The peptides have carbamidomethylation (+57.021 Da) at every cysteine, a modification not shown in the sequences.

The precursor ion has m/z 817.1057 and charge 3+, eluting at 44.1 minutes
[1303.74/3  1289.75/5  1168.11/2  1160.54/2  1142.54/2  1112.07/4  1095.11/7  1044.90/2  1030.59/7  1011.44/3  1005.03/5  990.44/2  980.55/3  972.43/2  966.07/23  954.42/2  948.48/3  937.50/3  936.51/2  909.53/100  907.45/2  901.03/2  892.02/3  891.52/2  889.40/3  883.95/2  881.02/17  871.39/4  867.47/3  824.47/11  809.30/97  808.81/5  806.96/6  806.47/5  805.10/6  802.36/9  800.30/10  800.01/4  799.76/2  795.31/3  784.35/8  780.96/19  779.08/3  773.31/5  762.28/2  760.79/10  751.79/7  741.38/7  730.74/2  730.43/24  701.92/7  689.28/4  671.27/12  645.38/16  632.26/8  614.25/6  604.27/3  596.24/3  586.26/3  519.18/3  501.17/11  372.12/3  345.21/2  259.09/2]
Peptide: EMEEIGLSTGLPLVLHGGTGIPTK
Confidence in the match: 99%
Monoisotopic mass: 2448.2934 Da | Precursor error: +0.8 ppm | Matched intensity: 60% | Backbone bonds with an ion: 13 of 23 | Protein: Fructose-bisphosphate aldolase (fba, P67477) | Protein's organism: Staphylococcus aureus
Peak labels: 345.21 y3 +PTK, 867.47 y9, 980.55 y10 +L, 1289.75 y13 +PLV, 645.38 y13++, 701.92 y14++ +L, 730.43 y15++ +G, 780.96 y16++ +T, 824.47 y17++ +S, 881.02 y18++ +L, 909.53 y19++ +G, 966.07 y20++ +I, 1030.59 y21++ +E, 1095.11 y22++ +E, 519.18 b4, 632.26 b5 +I, 689.28 b6 +G, 802.36 b7 +L, 889.40 b8 +S, 990.44 b9 +T, 1160.54 b11 +GL, 372.12 b3-H2O, 501.17 b4-H2O, 614.25 b5-H2O, 671.27 b6-H2O, 784.35 b7-H2O, 871.39 b8-H2O, 972.43 b9-H2O, 1142.54 b11-H2O, 604.27 a5, 259.09 internal EE

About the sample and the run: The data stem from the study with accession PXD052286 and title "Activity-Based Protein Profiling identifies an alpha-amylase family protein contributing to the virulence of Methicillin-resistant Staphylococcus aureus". The biological material was derived from Staphylococcus aureus. Sample conditions: strain: USA300 JE2; material: cells; medium: tryptic soy agar with 100 mM MgCl2; time: 24 h growth; extract: streptavidin enrichment of probe-labelled proteins. Protease: trypsin. Acquired on LTQ Orbitrap with CID.